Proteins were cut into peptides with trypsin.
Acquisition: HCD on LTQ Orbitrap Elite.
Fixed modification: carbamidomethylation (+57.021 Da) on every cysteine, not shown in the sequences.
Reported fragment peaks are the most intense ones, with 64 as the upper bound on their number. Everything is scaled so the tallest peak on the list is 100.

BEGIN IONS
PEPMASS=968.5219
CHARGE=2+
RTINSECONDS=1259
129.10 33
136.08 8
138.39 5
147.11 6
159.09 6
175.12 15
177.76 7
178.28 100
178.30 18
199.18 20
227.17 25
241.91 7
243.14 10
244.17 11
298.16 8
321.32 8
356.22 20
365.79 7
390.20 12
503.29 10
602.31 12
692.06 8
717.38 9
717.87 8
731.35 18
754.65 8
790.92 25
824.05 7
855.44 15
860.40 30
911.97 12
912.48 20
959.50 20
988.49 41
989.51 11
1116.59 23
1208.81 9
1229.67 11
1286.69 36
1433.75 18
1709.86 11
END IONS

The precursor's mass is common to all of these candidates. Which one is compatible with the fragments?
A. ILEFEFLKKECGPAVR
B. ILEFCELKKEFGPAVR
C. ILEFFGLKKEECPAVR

ILEFFGLKKEECPAVR, listed as C. How many b and y ions match? 10 for A, 10 for B and 17 for C.

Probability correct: 99%
Peak assignments: 175.12 is y1 | 199.18 is a2 | 227.17 is b2 | 243.14 is int LE | 356.22 is b3 | 390.20 is int LEF | 503.29 is b4 | 602.31 is y5 | 717.38 is y12(2+) | 731.35 is y6 | 790.92 is y13(2+) | 855.44 is y14(2+) | 860.40 is y7 | 911.97 is y15(2+) | 912.48 is y15(2+) 13C | 988.49 is y8 | 1116.59 is y9 | 1229.67 is y10 | 1286.69 is y11 | 1433.75 is y12 | 1709.86 is y14